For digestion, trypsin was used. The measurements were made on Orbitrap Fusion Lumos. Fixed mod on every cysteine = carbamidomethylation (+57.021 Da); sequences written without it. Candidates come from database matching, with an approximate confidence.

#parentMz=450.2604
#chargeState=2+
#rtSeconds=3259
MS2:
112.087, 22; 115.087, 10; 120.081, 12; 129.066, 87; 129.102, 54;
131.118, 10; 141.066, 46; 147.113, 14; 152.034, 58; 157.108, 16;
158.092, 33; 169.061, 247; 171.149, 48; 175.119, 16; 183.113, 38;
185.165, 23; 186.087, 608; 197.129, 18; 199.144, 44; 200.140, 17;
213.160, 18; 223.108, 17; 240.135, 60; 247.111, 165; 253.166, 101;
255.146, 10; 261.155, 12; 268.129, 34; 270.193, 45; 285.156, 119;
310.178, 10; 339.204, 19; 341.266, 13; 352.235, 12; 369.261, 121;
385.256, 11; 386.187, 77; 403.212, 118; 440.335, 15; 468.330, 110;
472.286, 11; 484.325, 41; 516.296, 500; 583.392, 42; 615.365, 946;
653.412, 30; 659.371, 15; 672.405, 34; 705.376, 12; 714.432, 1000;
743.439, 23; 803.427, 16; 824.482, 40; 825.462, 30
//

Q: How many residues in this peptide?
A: It contains 8 residues.

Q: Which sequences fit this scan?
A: GQVVIRPM - 99%

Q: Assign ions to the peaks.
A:
112.09 immonium R-NH3
158.09 a2
169.06 b2-NH3
171.15 int. VV-CO
185.17 int. VI-CO
186.09 b2
199.14 int. VV
213.16 int. VI
247.11 y2
268.13 b3-NH3
270.19 int. IR
285.16 b3
369.26 int. VIR
386.19 y3-NH3
403.21 y3
468.33 int. VVIR
516.30 y4
615.37 y5
653.41 b6
714.43 y6
825.46 y7-NH3

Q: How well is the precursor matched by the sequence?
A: The deviation from the calculated m/z of 450.2602 is +0.4 ppm.

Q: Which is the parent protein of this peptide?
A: Dihydrolipoyllysine-residue succinyltransferase component of 2-oxoglutarate dehydrogenase complex, mitochondrial (g.42201, A0A1B6GT63, Cuerna arida), residues 437 to 444; number of other genes with the same peptide: 1.